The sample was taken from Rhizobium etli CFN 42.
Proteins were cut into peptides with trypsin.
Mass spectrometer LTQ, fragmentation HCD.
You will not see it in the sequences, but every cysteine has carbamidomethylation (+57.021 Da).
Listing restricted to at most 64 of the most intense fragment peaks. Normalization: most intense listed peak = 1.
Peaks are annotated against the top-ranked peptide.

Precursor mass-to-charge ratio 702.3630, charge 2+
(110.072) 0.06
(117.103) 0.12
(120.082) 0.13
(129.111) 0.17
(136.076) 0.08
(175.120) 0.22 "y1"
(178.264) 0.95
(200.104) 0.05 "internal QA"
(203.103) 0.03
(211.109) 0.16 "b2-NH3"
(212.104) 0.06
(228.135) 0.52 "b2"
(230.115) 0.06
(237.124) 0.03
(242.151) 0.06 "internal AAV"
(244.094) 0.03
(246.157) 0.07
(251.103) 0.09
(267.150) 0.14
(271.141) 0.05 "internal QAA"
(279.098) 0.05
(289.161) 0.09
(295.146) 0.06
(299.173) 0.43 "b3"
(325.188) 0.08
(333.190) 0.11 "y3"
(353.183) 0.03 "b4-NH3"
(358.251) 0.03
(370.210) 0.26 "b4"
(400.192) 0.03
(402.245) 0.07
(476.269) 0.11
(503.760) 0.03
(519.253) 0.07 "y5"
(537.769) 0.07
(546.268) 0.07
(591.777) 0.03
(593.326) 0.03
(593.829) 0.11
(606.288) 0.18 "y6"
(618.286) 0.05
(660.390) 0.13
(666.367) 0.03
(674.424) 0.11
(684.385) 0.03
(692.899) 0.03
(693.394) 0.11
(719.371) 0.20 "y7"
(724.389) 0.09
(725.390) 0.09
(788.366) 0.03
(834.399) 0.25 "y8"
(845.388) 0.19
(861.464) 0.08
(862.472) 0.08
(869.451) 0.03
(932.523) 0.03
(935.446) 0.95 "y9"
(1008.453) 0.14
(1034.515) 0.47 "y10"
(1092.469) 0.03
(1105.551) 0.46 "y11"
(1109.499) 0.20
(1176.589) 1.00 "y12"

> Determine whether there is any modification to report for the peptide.
Modifications to report: none.

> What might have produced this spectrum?
VQAAVTDISADASR
Chance of being right: 0.99

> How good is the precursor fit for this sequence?
+4.4 ppm, based on a calculated m/z of 702.3599.

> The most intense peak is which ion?
The peak at m/z 1176.589 belongs to y12, i.e. the last 12 residues (AAVTDISADASR), charge 1+.